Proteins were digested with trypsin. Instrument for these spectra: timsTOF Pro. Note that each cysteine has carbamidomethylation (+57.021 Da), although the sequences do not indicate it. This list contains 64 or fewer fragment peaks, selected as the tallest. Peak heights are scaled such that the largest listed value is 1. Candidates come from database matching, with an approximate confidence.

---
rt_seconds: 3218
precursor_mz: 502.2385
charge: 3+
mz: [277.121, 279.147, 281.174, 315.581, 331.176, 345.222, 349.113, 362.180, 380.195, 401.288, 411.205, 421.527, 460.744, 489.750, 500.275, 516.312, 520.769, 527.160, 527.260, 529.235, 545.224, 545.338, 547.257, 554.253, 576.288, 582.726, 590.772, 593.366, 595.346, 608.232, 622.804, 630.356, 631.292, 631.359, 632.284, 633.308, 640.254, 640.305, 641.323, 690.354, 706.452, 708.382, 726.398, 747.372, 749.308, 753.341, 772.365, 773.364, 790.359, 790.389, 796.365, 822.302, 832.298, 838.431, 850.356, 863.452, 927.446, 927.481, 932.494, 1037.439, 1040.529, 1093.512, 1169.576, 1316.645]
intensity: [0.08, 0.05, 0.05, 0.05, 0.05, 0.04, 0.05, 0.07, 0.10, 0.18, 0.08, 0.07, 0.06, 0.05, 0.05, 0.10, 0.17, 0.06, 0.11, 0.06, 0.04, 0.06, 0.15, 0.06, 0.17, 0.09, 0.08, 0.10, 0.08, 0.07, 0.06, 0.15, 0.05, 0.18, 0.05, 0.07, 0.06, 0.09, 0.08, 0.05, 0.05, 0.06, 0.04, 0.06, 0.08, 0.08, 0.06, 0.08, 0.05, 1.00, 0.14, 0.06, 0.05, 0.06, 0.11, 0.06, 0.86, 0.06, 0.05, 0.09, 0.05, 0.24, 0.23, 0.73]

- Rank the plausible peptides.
  GMFEIHCNDLIR
Match confidence: confident, 99%

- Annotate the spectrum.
  int(EIH-H2O) = 362.180 | int(EIH) = 380.195 | y3 = 401.288 | y4 = 516.312 | y8++ = 520.769 | int(FEIH) = 527.260 | y9-H2O++ = 576.288 | y5 = 630.356 | y6-NH3 = 773.364 | y6 = 790.389 | y7 = 927.446 | y8 = 1040.529 | y9 = 1169.576 | y10 = 1316.645

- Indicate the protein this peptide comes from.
  Dynein axonemal heavy chain 7 (EDS130_LOCUS5955, A0A813U8H9, Adineta ricciae), residues 538 to 549 (shared; other genes: 11).

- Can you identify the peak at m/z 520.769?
  At m/z 520.769: y8++, corresponding to the last 8 residues (IHCNDLIR), charge 2+.

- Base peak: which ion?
  The signal at m/z 790.389 is annotated y6: the last 6 residues (CNDLIR), charge 1+.